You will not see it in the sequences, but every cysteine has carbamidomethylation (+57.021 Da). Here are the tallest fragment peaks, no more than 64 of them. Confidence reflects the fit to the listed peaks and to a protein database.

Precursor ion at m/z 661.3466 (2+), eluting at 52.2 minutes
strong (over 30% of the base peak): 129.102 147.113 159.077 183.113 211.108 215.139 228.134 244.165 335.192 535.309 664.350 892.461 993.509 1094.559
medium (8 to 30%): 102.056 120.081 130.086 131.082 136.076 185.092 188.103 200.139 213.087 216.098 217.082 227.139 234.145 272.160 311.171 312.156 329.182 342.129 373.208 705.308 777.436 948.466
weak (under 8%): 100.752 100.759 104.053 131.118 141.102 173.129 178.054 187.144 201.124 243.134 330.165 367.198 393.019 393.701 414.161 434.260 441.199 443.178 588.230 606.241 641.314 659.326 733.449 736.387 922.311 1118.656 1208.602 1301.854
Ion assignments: 147.113 [y1] | 234.145 [y2] | 335.192 [y3] | 434.260 [y4] | 535.309 [y5] | 664.350 [y6] | 777.436 [y7] | 892.461 [y8] | 993.509 [y9] | 1094.559 [y10] | 1208.602 [y11] | 228.134 [b2] | 329.182 [b3] | 129.102 [y1-H2O] | 130.086 [y1-NH3] | 211.108 [b2-NH3] | 311.171 [b3-H2O] | 312.156 [b3-NH3] | 641.314 [b6-NH3] | 200.139 [a2] | 173.129 [int(TV-CO)] | 183.113 [int(TV-H2O)] | 188.103 [int(NT-CO)] | 201.124 [int(TV)] | 215.139 [int(LE-CO)] | 216.098 [int(NT)] | 217.082 [int(TD)] | 243.134 [int(LE)] | 330.165 [int(TDL)] | 102.056 [immonium E]
Best candidate: LNTTDLETVTSK - very strong
Formula: C55H96N14O23; Monoisotopic mass: 1320.6773 Da; Precursor error: +1.0 ppm; Matched intensity: 68%; Backbone bonds with an ion: 11 of 11; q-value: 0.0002; Precursor neutral mass: 1320.679 Da; Residues whose order the peaks leave open: none

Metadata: Protein cleavage by trypsin. Data acquired on Q Exactive.